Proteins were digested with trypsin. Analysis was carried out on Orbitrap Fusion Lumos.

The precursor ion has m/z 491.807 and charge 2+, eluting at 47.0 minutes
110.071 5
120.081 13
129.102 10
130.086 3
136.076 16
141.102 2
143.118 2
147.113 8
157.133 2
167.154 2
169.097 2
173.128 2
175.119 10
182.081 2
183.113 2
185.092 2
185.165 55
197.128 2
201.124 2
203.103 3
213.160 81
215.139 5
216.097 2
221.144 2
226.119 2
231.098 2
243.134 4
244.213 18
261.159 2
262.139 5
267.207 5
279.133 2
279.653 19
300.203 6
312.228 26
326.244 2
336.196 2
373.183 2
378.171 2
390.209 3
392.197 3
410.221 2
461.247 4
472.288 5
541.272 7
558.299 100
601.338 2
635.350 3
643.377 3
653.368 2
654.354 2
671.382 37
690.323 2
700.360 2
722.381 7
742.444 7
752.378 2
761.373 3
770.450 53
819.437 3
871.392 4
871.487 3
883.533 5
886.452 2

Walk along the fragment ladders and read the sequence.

Precursor m/z 491.807 at 2+ works out to 981.599 Da neutral mass.

y series, C-terminal residue first, counted from water plus a proton (19.018):
y1 175.119: +156.101 = R
y3 390.209: +215.090 = tentatively N + T, or Q + S, order unknown
y4 461.247: +71.038 = A
y5 558.299: +97.052 = P
y6 671.382: +113.083 = L/I
y7 770.450: +99.068 = V
y8 883.533: +113.083 = L/I
Difference between MH+ and the last y ion: 99.07 = V

b ions, from the N-terminus, starting at a proton (1.007):
b2 213.160: +212.153 = tentatively L/I + V, order unknown
b3 312.228: +99.068 = V

Partial sequence: VLVLPA<215.090>R. Read L as L or I.

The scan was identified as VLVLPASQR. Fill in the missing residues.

215.090 = SQ (calculated 215.091)
Peptide mass: 981.597 Da (calculated).

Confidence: secure, 99%
Ions assigned:
141.10: int. PA-CO
169.10: int. PA
175.12: y1
185.17: a2
213.16: b2
216.10: int. SQ
279.65: y5^2+
312.23: b3
326.24: int. LVL
336.20: y6^2+
373.18: y3-NH3
390.21: y3
461.25: y4
541.27: y5-NH3
558.30: y5
653.37: y6-H2O
654.35: y6-NH3
671.38: y6
770.45: y7
883.53: y8